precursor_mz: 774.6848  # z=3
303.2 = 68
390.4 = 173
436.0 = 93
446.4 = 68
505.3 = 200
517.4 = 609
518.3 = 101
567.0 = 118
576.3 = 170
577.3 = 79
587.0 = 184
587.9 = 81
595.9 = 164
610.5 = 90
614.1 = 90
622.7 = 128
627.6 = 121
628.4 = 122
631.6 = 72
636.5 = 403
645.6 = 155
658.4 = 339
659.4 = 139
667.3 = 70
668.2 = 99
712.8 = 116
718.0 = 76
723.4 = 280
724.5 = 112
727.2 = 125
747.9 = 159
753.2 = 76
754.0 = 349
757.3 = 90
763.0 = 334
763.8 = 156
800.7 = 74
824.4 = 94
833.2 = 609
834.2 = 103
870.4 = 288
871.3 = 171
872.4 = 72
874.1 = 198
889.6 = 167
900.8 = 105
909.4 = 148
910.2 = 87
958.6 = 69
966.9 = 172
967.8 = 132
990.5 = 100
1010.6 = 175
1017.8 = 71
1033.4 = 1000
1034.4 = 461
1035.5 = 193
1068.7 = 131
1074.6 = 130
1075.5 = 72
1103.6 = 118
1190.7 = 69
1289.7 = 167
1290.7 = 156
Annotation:
303.2  y3
390.4  y4
505.3  y5
576.3  y6
723.4  y7
870.4  y8
436.0  y8++
1033.4  y9
517.4  y9++
567.0  y10++
610.5  y11++
667.3  y12++
833.2  y15++
889.6  y16++
1017.8  y18++
1068.7  y19++
712.8  y19+++
658.4  b6
1103.6  b10
1190.7  b11
595.9  b11++
1289.7  b12
645.6  b12++
727.2  b13++
800.7  b14++
874.1  b15++
909.4  b16++
966.9  b17++
1010.6  b18++
1074.6  b20++
587.0  b11-H2O++
718.0  b13-H2O++
577.3  y6 iso1
659.4  b6 iso1
724.5  y7 iso1
871.3  y8 iso1
1034.4  y9 iso1
1290.7  b12 iso1
Candidates, best first:
  GETEKLPSFNSVYM(ox)M(ox)ADSGAR [almost certain, 99%]
Chemical formula: C97H152N26O36S2; Calculated mass: 2321.0304 Da; Error: +0.9 ppm; Matched intensity: 69%; Bond coverage: 15 of 20; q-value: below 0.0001; Residues whose order the peaks leave open: G1-E2, E4-K5, P7-F9, G19-A20

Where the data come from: Organisms in this study: Bathymodiolus thermophilus and Bathymodiolus azoricus. Proteins were digested with trypsin. Fragment m/z values are accurate only to about 0.5.